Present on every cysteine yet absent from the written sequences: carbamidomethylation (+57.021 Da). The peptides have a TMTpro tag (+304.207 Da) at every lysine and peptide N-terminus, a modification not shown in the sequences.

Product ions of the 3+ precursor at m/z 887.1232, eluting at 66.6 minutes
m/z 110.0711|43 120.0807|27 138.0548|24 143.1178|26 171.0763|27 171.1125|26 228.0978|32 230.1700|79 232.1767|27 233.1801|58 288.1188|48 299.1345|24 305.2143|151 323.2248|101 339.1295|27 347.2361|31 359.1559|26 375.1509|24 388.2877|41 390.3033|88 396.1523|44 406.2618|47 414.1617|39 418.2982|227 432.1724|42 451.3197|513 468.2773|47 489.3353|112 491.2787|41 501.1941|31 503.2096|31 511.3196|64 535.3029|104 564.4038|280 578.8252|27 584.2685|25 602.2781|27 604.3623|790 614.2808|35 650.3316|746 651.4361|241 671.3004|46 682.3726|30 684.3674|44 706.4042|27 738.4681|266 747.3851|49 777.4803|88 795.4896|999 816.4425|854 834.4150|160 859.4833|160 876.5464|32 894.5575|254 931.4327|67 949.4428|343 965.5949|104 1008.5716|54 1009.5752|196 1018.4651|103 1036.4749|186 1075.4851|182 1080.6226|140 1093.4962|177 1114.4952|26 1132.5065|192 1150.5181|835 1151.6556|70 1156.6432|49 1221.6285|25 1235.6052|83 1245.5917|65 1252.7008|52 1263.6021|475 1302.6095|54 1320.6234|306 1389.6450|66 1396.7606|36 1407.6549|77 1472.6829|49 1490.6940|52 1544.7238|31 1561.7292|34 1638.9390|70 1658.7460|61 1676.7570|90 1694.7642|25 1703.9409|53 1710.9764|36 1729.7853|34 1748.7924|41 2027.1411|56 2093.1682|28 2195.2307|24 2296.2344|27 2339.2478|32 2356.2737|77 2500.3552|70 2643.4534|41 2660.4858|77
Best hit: TEDPSDSGGLGSTADAVGSSLK, probability 99%
PTMs: only the fixed ones; Calculated mass: 2658.3481 Da; Explained intensity: 64%; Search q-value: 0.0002; Residues the ladder does not order: none
Peaks accounted for: 143.1178 -> internal GL-CO; 171.1125 -> internal GL; 288.1188 -> internal TAD; 305.2143 -> tag ion; 359.1559 -> internal TADA; 375.1509 -> internal STAD; 406.2618 -> b1; 451.3197 -> y1; 501.1941 -> internal PSDSGG; 535.3029 -> b2; 564.4038 -> y2; 650.3316 -> b3; 651.4361 -> y3; 738.4681 -> y4; 747.3851 -> b4; 777.4803 -> y5-H2O; 795.4896 -> y5; 834.4150 -> b5; 876.5464 -> y6-H2O; 894.5575 -> y6; 931.4327 -> b6-H2O; 949.4428 -> b6; 965.5949 -> y7; 1018.4651 -> b7-H2O; 1036.4749 -> b7; 1075.4851 -> b8-H2O; 1080.6226 -> y8; 1093.4962 -> b8; 1132.5065 -> b9-H2O; 1150.5181 -> b9; 1151.6556 -> y9; 1235.6052 -> a10; 1245.5917 -> b10-H2O; 1252.7008 -> y10; 1263.6021 -> b10; 1302.6095 -> b11-H2O; 1320.6234 -> b11; 1389.6450 -> b12-H2O; 1396.7606 -> y12; 1407.6549 -> b12; 1490.6940 -> b13-H2O; 1561.7292 -> b14-H2O; 1676.7570 -> b15-H2O; 1694.7642 -> b15

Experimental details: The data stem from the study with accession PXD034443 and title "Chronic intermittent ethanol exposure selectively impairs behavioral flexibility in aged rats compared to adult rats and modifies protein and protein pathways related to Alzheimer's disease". organism=Rattus norvegicus. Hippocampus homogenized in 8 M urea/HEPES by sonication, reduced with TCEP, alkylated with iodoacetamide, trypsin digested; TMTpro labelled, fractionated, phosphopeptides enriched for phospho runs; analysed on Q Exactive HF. Conditions of this sample: material: hippocampus; time: aged (70 weeks old at start); tmt mix: ethanol gavage and water gavage rats; fraction: 16. enzyme=trypsin. Acquisition was done on Q Exactive HF.